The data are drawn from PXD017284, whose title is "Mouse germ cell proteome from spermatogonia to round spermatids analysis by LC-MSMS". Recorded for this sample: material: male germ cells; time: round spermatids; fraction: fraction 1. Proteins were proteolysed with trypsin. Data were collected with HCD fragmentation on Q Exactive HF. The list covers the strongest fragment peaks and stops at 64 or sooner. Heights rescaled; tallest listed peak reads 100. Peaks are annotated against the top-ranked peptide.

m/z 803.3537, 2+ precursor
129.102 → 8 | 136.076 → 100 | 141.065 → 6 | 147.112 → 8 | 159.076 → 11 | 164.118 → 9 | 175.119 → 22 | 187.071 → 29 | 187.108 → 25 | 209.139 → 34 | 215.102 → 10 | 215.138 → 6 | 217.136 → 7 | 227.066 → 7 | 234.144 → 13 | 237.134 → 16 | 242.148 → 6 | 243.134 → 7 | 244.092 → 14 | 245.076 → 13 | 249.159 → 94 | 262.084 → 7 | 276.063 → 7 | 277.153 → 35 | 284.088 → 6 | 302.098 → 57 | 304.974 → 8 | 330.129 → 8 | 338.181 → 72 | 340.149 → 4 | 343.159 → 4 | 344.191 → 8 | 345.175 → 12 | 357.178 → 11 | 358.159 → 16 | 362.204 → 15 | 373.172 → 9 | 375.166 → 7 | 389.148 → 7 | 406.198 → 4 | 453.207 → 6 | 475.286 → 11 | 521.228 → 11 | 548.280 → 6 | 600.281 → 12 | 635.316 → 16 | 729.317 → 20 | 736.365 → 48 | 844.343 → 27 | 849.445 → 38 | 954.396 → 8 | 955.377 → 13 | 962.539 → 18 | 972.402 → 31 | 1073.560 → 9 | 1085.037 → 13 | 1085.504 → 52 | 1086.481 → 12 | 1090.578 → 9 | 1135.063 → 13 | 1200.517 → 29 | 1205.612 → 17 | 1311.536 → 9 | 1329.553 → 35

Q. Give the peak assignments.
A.
- 175.119: y1
- 338.181: y2
- 453.207: y3
- 600.281: y4
- 729.317: y5
- 844.343: y6
- 972.402: y7
- 1200.517: y9
- 1329.553: y10
- 277.153: b2
- 406.198: b3
- 521.228: b4
- 954.396: y7-H2O
- 955.377: y7-NH3
- 1311.536: y10-H2O
- 249.159: a2
- 215.138: int LE-CO
- 227.066: int ED-H2O
- 242.148: int LQ
- 243.134: int LE
- 244.092: int QD
- 245.076: int ED
- 340.149: int LED-H2O
- 357.178: int DLQ
- 358.159: int LED
- 136.076: Y immonium

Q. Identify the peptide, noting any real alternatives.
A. YLEDLQDEFDYR
Posterior probability: 0.99

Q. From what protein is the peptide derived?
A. Signal transducer and activator of transcription 4 (Stat4, P42228), residues 163 to 174.

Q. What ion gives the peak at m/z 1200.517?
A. m/z 1200.517 = y9; the last 9 residues (DLQDEFDYR), charge 1+.

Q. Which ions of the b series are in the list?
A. b2, b3 and b4.